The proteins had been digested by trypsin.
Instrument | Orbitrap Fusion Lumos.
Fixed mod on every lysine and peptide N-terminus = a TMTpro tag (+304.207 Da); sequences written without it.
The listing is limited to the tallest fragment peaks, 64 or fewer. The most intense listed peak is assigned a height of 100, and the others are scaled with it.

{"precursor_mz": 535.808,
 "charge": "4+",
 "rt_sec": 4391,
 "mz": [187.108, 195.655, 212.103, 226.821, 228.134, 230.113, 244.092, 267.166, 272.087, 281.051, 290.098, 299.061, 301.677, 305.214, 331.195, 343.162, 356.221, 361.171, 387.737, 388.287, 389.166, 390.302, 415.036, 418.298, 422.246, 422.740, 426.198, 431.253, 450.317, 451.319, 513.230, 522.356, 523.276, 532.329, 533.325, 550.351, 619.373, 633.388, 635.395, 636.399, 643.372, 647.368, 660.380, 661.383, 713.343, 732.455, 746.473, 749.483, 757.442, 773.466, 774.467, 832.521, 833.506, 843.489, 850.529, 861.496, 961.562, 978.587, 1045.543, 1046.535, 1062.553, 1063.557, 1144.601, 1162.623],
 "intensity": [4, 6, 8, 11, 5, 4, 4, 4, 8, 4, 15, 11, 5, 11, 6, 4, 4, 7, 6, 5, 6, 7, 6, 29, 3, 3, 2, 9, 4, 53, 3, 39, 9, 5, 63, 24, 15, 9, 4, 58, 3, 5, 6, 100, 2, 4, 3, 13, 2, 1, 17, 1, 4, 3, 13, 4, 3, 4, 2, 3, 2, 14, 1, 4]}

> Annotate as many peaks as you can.
212.103: int(QT-H2O), 228.134: int(VQ), 230.113: int(QT), 244.092: int(DQ), 272.087: int(SSD-H2O), 290.098: int(SSD), 305.214: intact tag, 343.162: int(DVQ), 389.166: int(SSDV), 390.302: a1, 418.298: b1, 451.319: y1, 522.356: y2, 533.325: b2, 619.373: y3-NH3, 633.388: a3, 636.399: y3, 643.372: b3-H2O, 661.383: b3, 732.455: y4-NH3, 746.473: a4, 749.483: y4, 757.442: b4-NH3, 774.467: b4, 832.521: y5-H2O, 833.506: y5-NH3, 843.489: b5-H2O, 850.529: y5, 861.496: b5, 961.562: y6-NH3, 978.587: y6, 1045.543: b7-H2O, 1046.535: b7-NH3, 1063.557: b7, 1162.623: b8

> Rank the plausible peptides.
IDQLSSDVQTLNAK (99%)

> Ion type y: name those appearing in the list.
y1, y2, y3, y4, y5 and y6.